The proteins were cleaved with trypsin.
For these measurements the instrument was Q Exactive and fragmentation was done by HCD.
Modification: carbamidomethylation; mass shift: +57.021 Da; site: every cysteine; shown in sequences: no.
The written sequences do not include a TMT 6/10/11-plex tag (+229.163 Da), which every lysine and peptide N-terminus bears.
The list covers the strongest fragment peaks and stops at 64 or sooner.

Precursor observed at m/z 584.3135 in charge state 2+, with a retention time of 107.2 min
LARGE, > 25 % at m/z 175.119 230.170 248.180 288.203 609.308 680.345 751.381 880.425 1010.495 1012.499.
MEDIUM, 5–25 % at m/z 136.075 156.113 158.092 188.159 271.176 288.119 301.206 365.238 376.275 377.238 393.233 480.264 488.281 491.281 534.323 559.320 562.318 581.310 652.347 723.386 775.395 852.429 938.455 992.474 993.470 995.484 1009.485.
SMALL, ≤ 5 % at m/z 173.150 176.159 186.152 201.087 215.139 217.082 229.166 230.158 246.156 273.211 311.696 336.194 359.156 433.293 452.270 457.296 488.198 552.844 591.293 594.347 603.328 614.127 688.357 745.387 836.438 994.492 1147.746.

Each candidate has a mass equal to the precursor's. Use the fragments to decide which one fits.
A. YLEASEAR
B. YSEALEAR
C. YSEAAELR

(C)
For the b and y ions, the match counts are 4 for A, 10 for B and 12 for C.

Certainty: 99%
Explained peaks: 136.075 (Imm-Y), 158.092 (y1-NH3), 175.119 (y1), 201.087 (int(EA)), 217.082 (int(SE)), 230.170 (tag ion), 271.176 (y2-NH3), 288.119 (int(SEA)), 288.203 (y2), 359.156 (int(SEAA)), 365.238 (a1), 393.233 (b1), 452.270 (a2), 480.264 (b2), 488.281 (y4), 559.320 (y5), 581.310 (a3), 591.293 (b3-H2O), 609.308 (b3), 652.347 (a4), 680.345 (b4), 688.357 (y6), 723.386 (a5), 751.381 (b5), 775.395 (y7), 852.429 (a6), 880.425 (b6)